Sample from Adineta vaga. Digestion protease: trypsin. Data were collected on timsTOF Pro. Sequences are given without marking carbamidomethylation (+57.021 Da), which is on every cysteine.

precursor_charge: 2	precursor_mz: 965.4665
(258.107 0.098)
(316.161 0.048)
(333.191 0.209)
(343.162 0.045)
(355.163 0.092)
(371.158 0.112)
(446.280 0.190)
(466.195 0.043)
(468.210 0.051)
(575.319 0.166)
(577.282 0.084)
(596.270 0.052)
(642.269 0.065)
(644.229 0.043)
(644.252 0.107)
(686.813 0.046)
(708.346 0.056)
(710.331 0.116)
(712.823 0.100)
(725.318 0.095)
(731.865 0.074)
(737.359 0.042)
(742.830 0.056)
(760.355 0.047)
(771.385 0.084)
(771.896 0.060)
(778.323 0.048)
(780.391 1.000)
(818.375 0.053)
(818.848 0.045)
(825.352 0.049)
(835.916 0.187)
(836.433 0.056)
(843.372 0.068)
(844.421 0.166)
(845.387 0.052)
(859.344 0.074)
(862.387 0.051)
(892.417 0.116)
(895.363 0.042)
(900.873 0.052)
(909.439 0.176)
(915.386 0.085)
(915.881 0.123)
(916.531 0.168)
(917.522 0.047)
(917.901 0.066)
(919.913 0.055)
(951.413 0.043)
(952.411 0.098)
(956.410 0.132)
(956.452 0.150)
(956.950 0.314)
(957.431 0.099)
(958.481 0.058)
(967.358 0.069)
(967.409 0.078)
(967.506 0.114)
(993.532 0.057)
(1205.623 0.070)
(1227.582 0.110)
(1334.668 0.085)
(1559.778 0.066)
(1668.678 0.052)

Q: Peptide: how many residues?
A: 16 residues in total.

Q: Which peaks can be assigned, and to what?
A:
333.191  y2
446.280  y3
575.319  y4
916.531  y7
1205.623  y10
1334.668  y11
731.865  y12++
1559.778  y13
780.391  y13++
844.421  y14++
371.158  b3
468.210  b4
596.270  b5
725.318  b6
742.830  b13++
892.417  b15++
771.385  y13-H2O++
835.916  y14-NH3++
343.162  a3
956.452  precursor-H2O++
956.950  precursor-NH3++
258.107  internal-EQ
355.163  internal-EQP
644.252  internal-PQESSD

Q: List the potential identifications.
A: [Acetyl]-AEQPQESSDKNVEIWK
Est. probability: 99%

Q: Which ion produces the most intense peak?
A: m/z 780.391, ion y13++, the last 13 residues (PQESSDKNVEIWK), charge 2+.

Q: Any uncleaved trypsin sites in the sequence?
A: It contains 1, located after K10.

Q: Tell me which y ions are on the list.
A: y2, y3, y4, y7, y10, y11, y12, y13 and y14.

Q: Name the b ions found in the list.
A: b3, b4, b5, b6, b13 and b15.